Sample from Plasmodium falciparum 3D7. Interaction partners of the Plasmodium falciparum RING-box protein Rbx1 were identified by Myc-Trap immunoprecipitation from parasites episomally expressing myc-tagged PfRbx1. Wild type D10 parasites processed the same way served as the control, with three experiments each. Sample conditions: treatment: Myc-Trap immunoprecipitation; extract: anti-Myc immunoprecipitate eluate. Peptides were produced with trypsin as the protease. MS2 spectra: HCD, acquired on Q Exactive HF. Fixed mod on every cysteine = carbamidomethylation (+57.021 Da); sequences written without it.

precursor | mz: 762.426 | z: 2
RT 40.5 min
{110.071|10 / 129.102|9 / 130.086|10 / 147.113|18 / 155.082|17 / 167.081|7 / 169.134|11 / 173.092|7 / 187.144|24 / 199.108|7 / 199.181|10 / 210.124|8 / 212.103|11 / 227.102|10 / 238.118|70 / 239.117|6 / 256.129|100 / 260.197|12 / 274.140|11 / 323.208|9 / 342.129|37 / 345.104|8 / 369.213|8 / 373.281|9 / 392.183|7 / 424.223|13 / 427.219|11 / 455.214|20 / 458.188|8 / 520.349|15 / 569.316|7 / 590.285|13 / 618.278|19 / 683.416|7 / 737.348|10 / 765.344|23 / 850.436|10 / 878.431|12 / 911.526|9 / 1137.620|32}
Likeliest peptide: ATTIPEDLYFLIK (very high, 99%)
Elemental formula: C73H114N14O21
Theoretical neutral mass: 1522.8283 Da
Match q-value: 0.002
From protein: 40S ribosomal protein S15 (PF3D7_1358800, Q8IDB0)
Residues: 81-93
Measured neutral mass: 1522.837 Da
Order not shown by the fragments: A1-T2, P5-E6, D7-L8
Matched peaks: 147.11 y1, 260.20 y2, 373.28 y3, 520.35 y4, 683.42 y5, 911.53 y7, 1137.62 y9, 569.32 y9^2, 173.09 b2, 274.14 b3, 129.10 y1-18, 130.09 y1-17, 155.08 b2-18, 256.13 b3-18, 369.21 b4-18, 199.11 int(PE-28), 227.10 int(PE), 342.13 int(PED), 392.18 int(DLY), 424.22 int(LYF), 455.21 int(IPED), 618.28 int(PEDLY), 765.34 int(PEDLYF)